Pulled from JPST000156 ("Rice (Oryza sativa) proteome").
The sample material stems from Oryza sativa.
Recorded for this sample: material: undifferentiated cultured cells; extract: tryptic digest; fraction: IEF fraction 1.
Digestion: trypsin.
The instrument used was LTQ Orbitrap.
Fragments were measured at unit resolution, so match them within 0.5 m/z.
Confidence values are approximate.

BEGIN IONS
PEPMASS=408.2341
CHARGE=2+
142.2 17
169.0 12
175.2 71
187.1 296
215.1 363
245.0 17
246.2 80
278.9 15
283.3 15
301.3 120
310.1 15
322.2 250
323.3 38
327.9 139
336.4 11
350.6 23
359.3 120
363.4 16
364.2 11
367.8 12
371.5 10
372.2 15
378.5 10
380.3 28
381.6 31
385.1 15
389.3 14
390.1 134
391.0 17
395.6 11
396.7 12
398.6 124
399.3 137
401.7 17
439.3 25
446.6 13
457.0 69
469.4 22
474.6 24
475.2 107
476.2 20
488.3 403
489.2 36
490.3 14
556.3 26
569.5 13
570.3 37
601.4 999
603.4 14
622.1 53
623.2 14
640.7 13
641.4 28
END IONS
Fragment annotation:
  175.2 y1+
  187.1 a2+
  215.1 b2+
  246.2 y2+
  301.3 y5++
  359.3 y3+
  399.3 prec-H2O++
  439.3 b4-H2O+
  488.3 y4+
  489.2 y4+ isotope
  570.3 b5+
  601.4 y5+
  641.4 b6+
Top hit: DVIEIAR, 98%
Modifications: none
Elemental formula: C35H62N10O12
Theoretical neutral mass: 814.4549 Da
Mass error: -1.5 ppm
Matched intensity: 65%
Stretches of unproven order: D1-V2